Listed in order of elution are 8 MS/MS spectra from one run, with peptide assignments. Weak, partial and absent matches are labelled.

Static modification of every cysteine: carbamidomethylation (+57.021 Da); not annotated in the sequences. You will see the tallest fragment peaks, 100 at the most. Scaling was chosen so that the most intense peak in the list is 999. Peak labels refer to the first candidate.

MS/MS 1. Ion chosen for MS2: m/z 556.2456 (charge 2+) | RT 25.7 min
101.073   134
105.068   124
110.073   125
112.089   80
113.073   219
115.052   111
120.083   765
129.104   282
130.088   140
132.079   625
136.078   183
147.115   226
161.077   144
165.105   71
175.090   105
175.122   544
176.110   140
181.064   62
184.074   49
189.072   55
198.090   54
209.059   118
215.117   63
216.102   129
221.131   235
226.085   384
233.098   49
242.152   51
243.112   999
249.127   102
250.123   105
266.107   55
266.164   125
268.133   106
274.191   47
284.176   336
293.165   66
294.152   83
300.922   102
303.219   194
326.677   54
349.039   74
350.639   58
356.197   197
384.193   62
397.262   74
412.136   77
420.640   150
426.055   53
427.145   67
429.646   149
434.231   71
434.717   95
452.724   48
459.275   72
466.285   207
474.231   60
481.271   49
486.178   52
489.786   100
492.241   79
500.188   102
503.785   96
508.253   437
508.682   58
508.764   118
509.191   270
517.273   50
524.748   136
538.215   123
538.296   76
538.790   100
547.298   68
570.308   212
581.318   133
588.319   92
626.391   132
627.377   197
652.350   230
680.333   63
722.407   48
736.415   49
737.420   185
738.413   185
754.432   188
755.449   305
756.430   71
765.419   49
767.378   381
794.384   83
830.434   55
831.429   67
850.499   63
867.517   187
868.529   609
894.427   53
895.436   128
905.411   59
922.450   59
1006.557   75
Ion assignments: -
Peptide: no reliable match

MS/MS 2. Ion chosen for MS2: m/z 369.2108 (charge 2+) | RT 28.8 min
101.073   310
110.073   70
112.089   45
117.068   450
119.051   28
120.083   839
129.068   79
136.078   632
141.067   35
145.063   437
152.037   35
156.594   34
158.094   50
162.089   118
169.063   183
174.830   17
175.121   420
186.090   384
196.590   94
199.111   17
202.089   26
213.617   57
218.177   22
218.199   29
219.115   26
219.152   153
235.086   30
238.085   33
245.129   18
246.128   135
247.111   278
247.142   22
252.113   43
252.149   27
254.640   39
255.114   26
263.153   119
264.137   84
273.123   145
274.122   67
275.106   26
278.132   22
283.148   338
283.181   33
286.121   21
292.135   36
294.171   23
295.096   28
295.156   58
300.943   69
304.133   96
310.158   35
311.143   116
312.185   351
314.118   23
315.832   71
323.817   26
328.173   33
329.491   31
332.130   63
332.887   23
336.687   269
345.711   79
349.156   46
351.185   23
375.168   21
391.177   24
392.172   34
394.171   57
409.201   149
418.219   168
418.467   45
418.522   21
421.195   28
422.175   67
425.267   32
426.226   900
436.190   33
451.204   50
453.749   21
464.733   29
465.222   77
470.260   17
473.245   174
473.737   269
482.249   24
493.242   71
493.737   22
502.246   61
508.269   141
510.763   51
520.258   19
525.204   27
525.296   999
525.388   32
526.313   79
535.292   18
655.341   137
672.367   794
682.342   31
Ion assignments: -
Peptide: no peptide assigned

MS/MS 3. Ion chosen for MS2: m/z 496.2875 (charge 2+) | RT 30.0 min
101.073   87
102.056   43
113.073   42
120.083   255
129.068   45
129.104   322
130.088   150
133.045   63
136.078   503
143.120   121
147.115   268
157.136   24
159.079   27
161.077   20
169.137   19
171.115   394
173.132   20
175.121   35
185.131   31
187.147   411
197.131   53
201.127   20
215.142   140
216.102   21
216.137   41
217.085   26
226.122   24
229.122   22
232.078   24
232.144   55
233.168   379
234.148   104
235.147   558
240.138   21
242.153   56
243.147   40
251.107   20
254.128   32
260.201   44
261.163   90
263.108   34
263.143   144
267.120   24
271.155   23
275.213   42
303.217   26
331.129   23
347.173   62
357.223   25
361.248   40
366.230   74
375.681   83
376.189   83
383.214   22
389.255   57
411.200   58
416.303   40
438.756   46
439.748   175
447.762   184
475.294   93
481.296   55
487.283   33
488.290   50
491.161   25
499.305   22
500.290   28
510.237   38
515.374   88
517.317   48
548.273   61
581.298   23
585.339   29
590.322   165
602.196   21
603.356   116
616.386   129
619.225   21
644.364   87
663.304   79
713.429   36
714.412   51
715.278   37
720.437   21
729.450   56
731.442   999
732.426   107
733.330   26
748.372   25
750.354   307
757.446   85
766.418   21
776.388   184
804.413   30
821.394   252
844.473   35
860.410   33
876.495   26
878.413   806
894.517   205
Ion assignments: 147.115 is y1 +K, 275.213 is y2 +K, 389.255 is y3 +N, 517.317 is y4 +Q, 616.386 is y5 +V, 439.748 is y7++ +FD, 261.163 is b2 +IF, 376.189 is b3 +D, 129.104 is y1-H2O, 130.088 is y1-NH3, 499.305 is y4-H2O, 500.290 is y4-NH3, 233.168 is a2, 487.283 is prec-H2O++, 101.073 is immonium Q, 120.083 is immonium F
Peptide: IFDVQNKK
ID confidence: 0.95

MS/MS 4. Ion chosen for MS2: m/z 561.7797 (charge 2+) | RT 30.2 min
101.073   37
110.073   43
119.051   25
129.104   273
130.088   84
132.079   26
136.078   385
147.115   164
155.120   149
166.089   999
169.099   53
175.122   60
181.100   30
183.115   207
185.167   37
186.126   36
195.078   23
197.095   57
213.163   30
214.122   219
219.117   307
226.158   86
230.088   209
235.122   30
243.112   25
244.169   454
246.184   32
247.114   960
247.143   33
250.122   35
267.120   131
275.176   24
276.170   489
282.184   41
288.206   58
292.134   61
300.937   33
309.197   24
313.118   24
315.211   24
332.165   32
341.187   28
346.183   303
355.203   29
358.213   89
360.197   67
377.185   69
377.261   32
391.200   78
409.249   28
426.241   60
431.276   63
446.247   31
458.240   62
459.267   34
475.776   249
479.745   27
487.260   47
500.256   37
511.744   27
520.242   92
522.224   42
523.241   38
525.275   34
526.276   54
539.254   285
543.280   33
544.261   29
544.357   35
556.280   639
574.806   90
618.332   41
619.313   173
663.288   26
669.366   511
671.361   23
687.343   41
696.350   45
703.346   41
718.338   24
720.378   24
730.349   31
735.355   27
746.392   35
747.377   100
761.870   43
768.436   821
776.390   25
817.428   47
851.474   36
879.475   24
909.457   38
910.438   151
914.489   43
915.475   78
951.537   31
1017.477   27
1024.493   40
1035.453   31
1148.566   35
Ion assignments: -
Peptide: unknown

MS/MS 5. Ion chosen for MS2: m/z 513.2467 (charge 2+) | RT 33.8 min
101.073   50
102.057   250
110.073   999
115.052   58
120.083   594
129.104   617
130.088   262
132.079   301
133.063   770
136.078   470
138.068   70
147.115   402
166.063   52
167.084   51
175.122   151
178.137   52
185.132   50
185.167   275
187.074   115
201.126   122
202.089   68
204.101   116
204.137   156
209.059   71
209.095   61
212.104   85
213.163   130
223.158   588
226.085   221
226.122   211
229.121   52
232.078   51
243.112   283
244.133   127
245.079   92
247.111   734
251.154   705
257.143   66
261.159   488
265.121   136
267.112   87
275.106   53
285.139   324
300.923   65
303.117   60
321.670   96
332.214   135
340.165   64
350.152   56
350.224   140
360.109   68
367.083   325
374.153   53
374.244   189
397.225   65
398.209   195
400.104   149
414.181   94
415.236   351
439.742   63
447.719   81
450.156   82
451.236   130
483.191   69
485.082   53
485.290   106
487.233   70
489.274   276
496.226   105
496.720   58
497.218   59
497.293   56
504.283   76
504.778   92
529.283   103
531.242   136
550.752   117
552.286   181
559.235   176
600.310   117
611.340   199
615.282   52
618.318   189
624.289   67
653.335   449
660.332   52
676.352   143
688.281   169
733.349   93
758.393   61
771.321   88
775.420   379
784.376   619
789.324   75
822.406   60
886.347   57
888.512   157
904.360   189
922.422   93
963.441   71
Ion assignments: -
Peptide: no reliable match

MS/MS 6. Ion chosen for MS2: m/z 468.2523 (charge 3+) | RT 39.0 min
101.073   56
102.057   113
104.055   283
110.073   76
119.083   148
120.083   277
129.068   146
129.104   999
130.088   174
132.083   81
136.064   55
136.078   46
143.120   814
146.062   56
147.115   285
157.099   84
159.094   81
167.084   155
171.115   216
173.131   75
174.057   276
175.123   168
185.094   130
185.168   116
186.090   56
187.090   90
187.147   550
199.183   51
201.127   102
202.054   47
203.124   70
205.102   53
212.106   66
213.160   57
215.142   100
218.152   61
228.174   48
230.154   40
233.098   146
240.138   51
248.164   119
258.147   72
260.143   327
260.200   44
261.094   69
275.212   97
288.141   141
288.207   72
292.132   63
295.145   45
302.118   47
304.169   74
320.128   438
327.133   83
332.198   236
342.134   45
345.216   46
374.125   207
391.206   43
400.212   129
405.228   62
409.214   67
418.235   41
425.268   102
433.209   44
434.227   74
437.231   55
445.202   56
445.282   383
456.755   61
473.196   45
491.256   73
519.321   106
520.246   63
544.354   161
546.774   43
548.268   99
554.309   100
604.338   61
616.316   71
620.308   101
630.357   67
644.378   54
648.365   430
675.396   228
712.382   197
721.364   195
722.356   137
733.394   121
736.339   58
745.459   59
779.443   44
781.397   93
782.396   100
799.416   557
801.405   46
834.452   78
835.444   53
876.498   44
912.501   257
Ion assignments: 147.115 is y1 +K, 248.164 is y2 +T, 491.256 is y4 +NE, 604.338 is y5 +I, 799.416 is b6, 912.501 is b7 +I, 129.104 is y1-H2O, 130.088 is y1-NH3, 230.154 is y2-H2O, 733.394 is y6-H2O, 781.397 is b6-H2O, 102.057 is immonium E, 120.083 is immonium F, 136.078 is immonium Y
Peptide: FYIIDFINETK
ID confidence: 0.50

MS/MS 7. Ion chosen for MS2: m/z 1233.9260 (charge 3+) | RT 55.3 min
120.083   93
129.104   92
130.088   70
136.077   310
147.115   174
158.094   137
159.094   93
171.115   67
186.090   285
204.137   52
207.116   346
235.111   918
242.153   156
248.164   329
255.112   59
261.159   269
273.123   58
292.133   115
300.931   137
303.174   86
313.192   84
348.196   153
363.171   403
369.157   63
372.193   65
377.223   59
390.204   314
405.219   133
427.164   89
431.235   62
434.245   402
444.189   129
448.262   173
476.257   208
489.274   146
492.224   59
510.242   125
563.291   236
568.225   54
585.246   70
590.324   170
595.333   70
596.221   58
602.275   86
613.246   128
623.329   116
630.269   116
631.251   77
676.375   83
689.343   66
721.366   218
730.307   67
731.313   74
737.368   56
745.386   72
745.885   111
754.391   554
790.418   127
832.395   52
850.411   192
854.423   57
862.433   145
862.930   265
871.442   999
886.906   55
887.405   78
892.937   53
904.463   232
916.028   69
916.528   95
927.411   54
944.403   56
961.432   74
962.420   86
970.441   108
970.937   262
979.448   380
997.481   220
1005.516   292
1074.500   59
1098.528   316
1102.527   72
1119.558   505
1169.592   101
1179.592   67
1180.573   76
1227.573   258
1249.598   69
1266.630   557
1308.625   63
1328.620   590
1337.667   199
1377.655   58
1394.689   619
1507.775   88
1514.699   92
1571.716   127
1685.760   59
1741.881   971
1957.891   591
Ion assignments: -
Peptide: unassigned

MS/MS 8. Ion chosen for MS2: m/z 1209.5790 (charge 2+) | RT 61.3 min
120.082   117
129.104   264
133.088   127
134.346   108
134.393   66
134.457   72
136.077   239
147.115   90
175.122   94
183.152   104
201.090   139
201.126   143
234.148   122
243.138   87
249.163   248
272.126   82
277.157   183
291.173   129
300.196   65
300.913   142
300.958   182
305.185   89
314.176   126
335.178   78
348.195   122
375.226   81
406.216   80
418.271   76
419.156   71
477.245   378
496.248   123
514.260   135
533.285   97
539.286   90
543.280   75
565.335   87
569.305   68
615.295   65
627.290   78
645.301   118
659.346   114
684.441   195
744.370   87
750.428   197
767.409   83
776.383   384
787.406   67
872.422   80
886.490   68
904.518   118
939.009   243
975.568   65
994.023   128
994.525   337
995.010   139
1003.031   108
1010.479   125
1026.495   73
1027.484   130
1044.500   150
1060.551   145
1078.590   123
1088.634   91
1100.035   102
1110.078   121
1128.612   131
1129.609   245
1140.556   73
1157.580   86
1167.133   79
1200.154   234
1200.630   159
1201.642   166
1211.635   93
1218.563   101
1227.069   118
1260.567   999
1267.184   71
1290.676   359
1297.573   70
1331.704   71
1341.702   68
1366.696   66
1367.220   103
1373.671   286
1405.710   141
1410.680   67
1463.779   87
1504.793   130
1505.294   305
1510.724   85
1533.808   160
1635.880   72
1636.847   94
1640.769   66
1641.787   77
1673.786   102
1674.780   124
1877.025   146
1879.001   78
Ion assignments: -
Peptide: none found

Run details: Conditions of this sample: material: bacterial cells; medium: meat simulation medium; time: exponential growth phase. Digested with trypsin. Instrument and fragmentation method: Q Exactive HF-X, HCD.